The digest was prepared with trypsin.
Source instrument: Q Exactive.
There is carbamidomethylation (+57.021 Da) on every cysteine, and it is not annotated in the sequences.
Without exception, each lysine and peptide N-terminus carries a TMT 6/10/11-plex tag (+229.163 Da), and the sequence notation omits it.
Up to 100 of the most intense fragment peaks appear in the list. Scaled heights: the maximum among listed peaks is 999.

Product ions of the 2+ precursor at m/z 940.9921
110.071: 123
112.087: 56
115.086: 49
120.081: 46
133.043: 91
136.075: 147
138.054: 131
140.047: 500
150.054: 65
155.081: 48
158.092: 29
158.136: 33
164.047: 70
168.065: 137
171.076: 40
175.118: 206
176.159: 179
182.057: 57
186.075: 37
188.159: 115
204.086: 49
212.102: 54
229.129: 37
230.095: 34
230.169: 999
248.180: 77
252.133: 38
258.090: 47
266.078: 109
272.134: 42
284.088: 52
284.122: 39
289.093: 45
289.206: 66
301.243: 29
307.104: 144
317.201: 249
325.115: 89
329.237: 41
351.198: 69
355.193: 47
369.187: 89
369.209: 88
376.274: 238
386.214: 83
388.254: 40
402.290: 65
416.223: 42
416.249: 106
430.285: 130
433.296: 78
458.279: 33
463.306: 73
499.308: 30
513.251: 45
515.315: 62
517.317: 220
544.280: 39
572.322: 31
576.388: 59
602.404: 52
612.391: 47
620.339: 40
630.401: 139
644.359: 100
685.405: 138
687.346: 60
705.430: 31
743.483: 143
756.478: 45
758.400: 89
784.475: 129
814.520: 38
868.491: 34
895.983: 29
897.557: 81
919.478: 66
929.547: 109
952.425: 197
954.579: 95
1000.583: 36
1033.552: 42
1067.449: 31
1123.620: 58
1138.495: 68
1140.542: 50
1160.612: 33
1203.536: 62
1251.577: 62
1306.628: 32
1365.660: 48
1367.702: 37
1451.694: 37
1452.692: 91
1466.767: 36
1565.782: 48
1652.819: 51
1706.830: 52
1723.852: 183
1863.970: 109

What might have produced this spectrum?
SLSIIADACYATPNR (firm, 99%)

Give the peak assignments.
mz,ion
175.118,y_1
386.214,y_3
952.425,y_8
1067.449,y_9
1138.495,y_10
1251.577,y_11
1451.694,y_13
317.201,b_1
430.285,b_2
517.317,b_3
630.401,b_4
743.483,b_5
814.520,b_6
929.547,b_7
1000.583,b_8
1160.612,b_9
158.092,y_1-NH3
272.134,y_2-NH3
369.187,y_3-NH3
499.308,b_3-H2O
612.391,b_4-H2O
289.206,a_1
402.290,a_2
602.404,a_4
112.087,Imm-R-NH3
133.043,Imm-C(cam)
136.075,Imm-Y
230.169,cleaved tag

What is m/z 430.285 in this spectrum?
The peak at m/z 430.285 is the ion b_2, which here means the first 2 residues (SL), charge 1+.

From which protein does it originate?
ZP domain-containing protein (NEMVEDRAFT_v1g211658, A7SFX2), residues 159 to 173.

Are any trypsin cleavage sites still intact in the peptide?
No, none.

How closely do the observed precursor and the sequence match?
The calculated m/z equals 940.9905; accordingly, the error equals +1.7 ppm.